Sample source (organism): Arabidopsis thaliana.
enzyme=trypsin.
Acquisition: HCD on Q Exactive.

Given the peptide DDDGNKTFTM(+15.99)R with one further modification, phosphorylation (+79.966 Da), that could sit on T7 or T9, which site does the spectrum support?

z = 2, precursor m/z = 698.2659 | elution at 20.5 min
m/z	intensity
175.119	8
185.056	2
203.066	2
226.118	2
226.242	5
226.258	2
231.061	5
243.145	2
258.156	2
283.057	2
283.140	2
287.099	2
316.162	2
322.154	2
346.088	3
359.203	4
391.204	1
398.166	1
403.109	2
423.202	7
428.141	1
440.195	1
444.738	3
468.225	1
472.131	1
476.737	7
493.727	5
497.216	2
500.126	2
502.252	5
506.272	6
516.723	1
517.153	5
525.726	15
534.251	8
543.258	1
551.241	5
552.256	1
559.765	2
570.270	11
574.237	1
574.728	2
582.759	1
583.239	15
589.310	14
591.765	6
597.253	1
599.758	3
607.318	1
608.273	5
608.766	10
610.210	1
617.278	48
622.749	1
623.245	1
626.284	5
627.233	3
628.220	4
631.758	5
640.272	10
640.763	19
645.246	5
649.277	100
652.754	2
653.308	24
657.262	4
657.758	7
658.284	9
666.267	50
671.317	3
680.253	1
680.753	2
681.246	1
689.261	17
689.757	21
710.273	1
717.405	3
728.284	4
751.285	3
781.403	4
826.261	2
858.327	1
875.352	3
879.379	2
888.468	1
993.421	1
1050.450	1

With the modification at T7, the peptide reads DDDGNKT(+79.97)FTM(+15.99)R. A fit to y3 at 423.202, y4 at 570.270 and b7 at 826.261 is obtained with T7 and not with T9.

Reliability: 99%
Peaks accounted for:
175.12 → y1
203.07 → a2
231.06 → b2
243.15 → internal NK
258.16 → y2-CH4SO
287.10 → internal DGN
322.15 → y2
346.09 → b3
359.20 → y3-CH4SO
391.20 → y6-H3PO4(2+)
403.11 → b4
423.20 → y3
440.20 → y6(2+)
476.74 → y8-H3PO4(2+)
493.73 → y8-CH4SO(2+)
497.22 → y7(2+)
500.13 → b5-NH3
506.27 → y4-CH4SO
516.72 → y8-H2O(2+)
517.15 → b5
525.73 → y8(2+)
534.25 → y9-H3PO4(2+)
551.24 → y9-CH4SO(2+)
552.26 → y4-H2O
570.27 → y4
574.24 → y9-H2O(2+)
574.73 → y9-NH3(2+)
583.24 → y9(2+)
591.77 → y10-H3PO4(2+)
627.23 → b6-H2O
628.22 → b6-NH3
645.25 → b6
649.28 → precursor-H3PO4(2+)
653.31 → y5-H3PO4
666.27 → precursor-CH4SO(2+)
689.26 → precursor-H2O(2+)
689.76 → precursor-NH3(2+)
728.28 → b7-H3PO4
751.29 → y5
781.40 → y6-H3PO4
826.26 → b7
875.35 → b8-H3PO4
879.38 → y6
993.42 → y7
1050.45 → y8